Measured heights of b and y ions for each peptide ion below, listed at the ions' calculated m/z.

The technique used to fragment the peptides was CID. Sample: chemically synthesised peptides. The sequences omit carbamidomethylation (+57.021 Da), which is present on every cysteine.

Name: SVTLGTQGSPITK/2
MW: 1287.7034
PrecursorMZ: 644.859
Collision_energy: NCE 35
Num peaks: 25
187.108 1 b2
301.679 1 y6++
361.245 15 y3
365.708 15 y7++
401.239 110 b4
444.743 13 y9++
458.261 999 b5
458.297 999 y4
501.285 67 y10++
545.329 257 y5
559.309 86 b6
601.343 11 y12++
602.351 710 y6
687.367 183 b7
730.409 269 y7
744.389 97 b8
831.421 665 b9
831.457 665 y8
888.479 928 y9
928.473 6 b10
1001.563 226 y10
1041.557 147 b11
1102.610 163 y11
1142.605 110 b12
1201.679 1 y12

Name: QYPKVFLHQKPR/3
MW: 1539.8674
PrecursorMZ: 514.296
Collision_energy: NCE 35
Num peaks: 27
175.119 27 y1
259.142 2 b4++
272.172 61 y2
292.129 55 b2
308.676 2 b5++
333.196 136 y5++
382.211 12 b6++
389.182 8 b3
389.738 43 y6++
400.267 108 y3
463.272 183 y7++
512.806 40 y8++
528.325 200 y4
571.311 10 b9++
576.854 68 y9++
616.345 20 b5
625.380 999 y10++
635.359 21 b10++
665.384 275 y5
683.885 32 b11++
706.912 47 y11++
763.414 4 b6
778.468 18 y6
876.498 4 b7
925.537 8 y7
1013.557 1 b8
1024.605 7 y8

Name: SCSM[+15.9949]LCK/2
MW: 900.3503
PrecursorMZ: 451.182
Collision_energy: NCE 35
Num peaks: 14
147.113 55 y1
248.070 284 b2
284.135 4 y4++
307.143 98 y2
327.651 11 y5++
335.102 25 b3
407.666 149 y6++
420.228 74 y3
482.137 22 b4
567.263 69 y4
595.221 47 b5
654.295 999 y5
755.252 118 b6
814.326 6 y6

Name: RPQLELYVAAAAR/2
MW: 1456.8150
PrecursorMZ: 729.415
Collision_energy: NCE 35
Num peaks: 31
246.156 12 y2
254.161 21 b2
317.193 25 y3
361.203 6 y7++
369.219 3 b6++
382.220 9 b3
388.230 41 y4
450.751 80 b7++
459.267 43 y5
495.304 24 b4
500.285 173 b8++
535.803 152 b9++
558.336 45 y6
571.322 100 b10++
606.840 31 b11++
624.346 153 b5
642.359 22 b12++
651.364 61 y12++
721.399 999 y7
737.430 52 b6
834.483 280 y8
900.494 133 b7
963.526 80 y9
999.562 116 b8
1070.599 105 b9
1076.610 114 y10
1141.636 145 b10
1204.668 67 y11
1212.674 127 b11
1283.711 200 b12
1301.721 346 y12

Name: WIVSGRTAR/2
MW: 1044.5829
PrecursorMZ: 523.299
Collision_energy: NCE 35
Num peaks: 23
175.119 505 y1
246.156 112 y2
252.156 44 y4++
280.667 63 y5++
300.171 816 b2
324.183 159 y6++
347.204 243 y3
350.200 15 b6++
373.717 646 y7++
399.239 188 b3
400.724 83 b7++
430.259 479 y8++
436.243 38 b8++
486.271 184 b4
503.305 72 y4
543.293 287 b5
560.326 173 y5
647.358 468 y6
699.394 196 b6
746.427 999 y7
800.441 108 b7
859.511 85 y8
871.478 779 b8

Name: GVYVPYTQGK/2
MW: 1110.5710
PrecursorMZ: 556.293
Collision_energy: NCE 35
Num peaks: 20
157.097 1 b2
204.134 6 y2
298.656 1 y5++
320.160 329 b3
332.193 8 y3
347.182 52 y6++
396.716 8 y7++
419.229 571 b4
433.241 12 y4
478.248 283 y8++
516.282 12 b5
527.782 3 y9++
596.304 16 y5
679.345 11 b6
693.357 999 y6
780.393 10 b7
792.425 216 y7
908.451 14 b8
955.488 105 y8
965.473 3 b9

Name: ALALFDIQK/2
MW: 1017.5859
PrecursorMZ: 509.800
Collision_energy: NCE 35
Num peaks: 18
147.113 12 y1
185.128 272 b2
256.166 358 b3
275.171 19 y2
369.250 291 b4
382.221 3 y6++
388.255 38 y3
417.740 109 y7++
474.282 39 y8++
503.282 190 y4
516.318 14 b5
631.345 40 b6
650.351 849 y5
744.429 43 b7
763.435 421 y6
834.472 999 y7
872.488 141 b8
947.556 4 y8

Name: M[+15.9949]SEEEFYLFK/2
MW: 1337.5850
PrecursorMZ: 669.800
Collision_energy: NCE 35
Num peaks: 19
235.075 214 b2
294.181 355 y2
359.202 5 y5++
364.117 245 b3
407.265 405 y3
488.245 12 y7++
493.160 153 b4
570.329 575 y4
596.282 29 y9++
622.202 203 b5
717.397 586 y5
769.271 140 b6
846.440 650 y6
932.334 194 b7
975.482 999 y7
1045.418 272 b8
1104.525 680 y8
1191.557 181 y9
1192.487 277 b9